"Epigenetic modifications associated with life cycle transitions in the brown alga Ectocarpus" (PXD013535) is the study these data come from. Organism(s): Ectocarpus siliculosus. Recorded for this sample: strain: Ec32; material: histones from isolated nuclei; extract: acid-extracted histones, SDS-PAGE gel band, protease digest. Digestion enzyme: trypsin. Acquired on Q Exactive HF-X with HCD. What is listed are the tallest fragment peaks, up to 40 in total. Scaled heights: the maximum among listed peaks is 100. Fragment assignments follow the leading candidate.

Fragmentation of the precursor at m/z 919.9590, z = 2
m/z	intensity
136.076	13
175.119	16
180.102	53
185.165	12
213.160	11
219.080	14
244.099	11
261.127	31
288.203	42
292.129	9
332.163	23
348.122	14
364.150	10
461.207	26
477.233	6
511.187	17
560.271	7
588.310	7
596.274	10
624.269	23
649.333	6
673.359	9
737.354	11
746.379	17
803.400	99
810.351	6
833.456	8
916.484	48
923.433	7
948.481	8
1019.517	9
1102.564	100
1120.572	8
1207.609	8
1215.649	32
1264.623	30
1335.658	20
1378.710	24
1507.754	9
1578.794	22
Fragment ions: -
Proposed peptide: unidentified